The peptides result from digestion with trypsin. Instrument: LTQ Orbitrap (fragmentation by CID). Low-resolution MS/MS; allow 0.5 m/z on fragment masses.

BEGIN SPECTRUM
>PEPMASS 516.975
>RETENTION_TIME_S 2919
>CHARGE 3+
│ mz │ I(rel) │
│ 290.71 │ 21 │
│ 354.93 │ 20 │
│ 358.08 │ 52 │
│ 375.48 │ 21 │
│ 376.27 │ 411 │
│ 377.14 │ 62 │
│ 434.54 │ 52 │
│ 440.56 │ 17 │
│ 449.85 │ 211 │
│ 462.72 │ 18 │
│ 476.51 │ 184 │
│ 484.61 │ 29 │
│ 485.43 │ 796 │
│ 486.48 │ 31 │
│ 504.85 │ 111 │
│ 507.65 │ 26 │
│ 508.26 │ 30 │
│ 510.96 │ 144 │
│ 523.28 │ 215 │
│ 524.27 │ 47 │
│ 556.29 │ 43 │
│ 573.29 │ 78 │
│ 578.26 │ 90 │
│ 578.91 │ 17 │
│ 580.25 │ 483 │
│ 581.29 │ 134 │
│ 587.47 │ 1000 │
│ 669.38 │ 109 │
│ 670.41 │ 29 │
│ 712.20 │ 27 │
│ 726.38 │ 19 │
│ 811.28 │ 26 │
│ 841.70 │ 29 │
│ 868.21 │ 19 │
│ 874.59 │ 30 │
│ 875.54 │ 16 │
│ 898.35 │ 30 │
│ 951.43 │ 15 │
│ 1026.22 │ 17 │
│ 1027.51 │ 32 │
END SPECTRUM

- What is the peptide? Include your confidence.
  #1 (tmt)-NVLIGDGAGFK(tmt) - high

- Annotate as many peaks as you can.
  587.47 [b10++] | 485.43 [b8++] | 580.25 [y3] | 376.27 [y1] | 523.28 [y2] | 449.85 [b7++] | 476.51 [b8-H2O++] | 510.96 [precursor-H2O+++] | 581.29 [y3 13C] | 504.85 [b9-H2O++] | 669.38 [b4] | 578.26 [b10-H2O++] | 377.14 [y1 13C] | 524.27 [y2 13C] | 556.29 [b3] | 898.35 [b7] | 670.41 [b4 13C] | 290.71 [y3++] | 726.38 [b5]

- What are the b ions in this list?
  b3, b4, b5, b7, b8 and b10.